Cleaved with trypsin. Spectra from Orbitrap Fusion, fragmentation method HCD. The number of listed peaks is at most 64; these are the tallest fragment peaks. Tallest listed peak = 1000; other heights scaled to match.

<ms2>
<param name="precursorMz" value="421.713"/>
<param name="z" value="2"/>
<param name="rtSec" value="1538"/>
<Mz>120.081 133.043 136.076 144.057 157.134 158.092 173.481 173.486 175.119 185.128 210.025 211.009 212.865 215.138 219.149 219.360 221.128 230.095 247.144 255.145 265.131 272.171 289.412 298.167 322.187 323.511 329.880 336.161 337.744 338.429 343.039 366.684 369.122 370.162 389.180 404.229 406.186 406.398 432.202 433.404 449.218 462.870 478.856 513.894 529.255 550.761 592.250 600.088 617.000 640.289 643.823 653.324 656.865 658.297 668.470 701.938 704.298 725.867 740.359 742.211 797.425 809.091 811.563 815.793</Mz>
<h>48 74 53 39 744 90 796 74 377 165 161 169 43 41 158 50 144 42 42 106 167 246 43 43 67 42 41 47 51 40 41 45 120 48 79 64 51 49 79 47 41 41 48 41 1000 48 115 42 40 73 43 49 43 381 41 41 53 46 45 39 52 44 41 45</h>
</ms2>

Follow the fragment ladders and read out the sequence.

For precursor m/z 421.713 and charge 2+: neutral mass 841.411 Da.

y ladder, starting at 19.018 for water plus a proton, read from the C-terminus:
y1 175.119: +156.101 = R
y2 272.171: +97.052 = P
y3 432.202: +160.031 = C(+57.02)
y4 529.255: +97.053 = P
y5 658.297: +129.042 = E
Going from the last y ion to the whole peptide (MH+): 184.12 = maybe A + L/I; order not shown

These singly charged ions give only part of the sequence: (184.12 Da)EPC[Carbamidomethyl]PR.

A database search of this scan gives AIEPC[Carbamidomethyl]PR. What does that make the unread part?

184.12: AI, 184.121 by calculation
Its calculated mass is 841.412 Da, and the precursor gives 841.411.

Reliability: almost certain
Matched peaks: y1 at 175.119; y2 at 272.171; y3 at 432.202; y4 at 529.255; y4++ at 265.131; y5 at 658.297; b2 at 185.128; y1-NH3 at 158.092; y2-NH3 at 255.145; y5-H2O at 640.289; a2 at 157.134; immonium C(cam) at 133.043